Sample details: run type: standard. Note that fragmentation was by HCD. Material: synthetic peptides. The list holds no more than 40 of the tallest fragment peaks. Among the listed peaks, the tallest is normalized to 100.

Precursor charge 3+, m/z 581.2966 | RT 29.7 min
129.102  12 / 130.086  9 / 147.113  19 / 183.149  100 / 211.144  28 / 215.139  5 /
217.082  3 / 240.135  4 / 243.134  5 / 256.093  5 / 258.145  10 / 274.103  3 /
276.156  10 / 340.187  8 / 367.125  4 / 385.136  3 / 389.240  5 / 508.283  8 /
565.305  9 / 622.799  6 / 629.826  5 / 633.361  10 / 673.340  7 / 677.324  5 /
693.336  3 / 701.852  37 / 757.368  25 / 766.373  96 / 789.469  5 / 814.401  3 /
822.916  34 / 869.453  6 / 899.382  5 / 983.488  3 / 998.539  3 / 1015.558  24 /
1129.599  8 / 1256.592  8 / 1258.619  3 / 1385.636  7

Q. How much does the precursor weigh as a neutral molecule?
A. A neutral mass of 1740.868 Da follows from (m/z − 1.00728) × 3.

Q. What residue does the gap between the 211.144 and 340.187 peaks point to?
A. Difference 129.043, in line with glutamate (E) (residue mass 129.043).

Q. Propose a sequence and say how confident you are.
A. PIEGSENPERPFLEK (almost certain, 99%)

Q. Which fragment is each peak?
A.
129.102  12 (y1-H2O) / 130.086  9 (y1-NH3) / 147.113  19 (y1) / 183.149  100 (a2) / 211.144  28 (b2) / 215.139  5 (int. IE-CO) /
217.082  3 (int. SE) / 240.135  4 (unassigned) / 243.134  5 (int. IE) / 256.093  5 (int. EGS-H2O) / 258.145  10 (y2-H2O) / 274.103  3 (int. EGS) /
276.156  10 (y2) / 340.187  8 (b3) / 367.125  4 (unassigned) / 385.136  3 (unassigned) / 389.240  5 (y3) / 508.283  8 (y8²⁺) /
565.305  9 (y9²⁺) / 622.799  6 (unassigned) / 629.826  5 (y10²⁺) / 633.361  10 (y5) / 673.340  7 (y11²⁺) / 677.324  5 (b12²⁺) /
693.336  3 (y12-NH3²⁺) / 701.852  37 (y12²⁺) / 757.368  25 (y13-H2O²⁺) / 766.373  96 (y13²⁺) / 789.469  5 (y6) / 814.401  3 (y14-NH3²⁺) /
822.916  34 (y14²⁺) / 869.453  6 (unassigned) / 899.382  5 (unassigned) / 983.488  3 (unassigned) / 998.539  3 (y8-NH3) / 1015.558  24 (y8) /
1129.599  8 (y9) / 1256.592  8 (unassigned) / 1258.619  3 (unassigned) / 1385.636  7 (unassigned)

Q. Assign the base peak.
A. Ion: a2. m/z: 183.149. Corresponds to the first 2 residues (PI), charge 1+, minus CO.

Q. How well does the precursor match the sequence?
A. m/z (calc) = 581.2967; error = -0.2 ppm.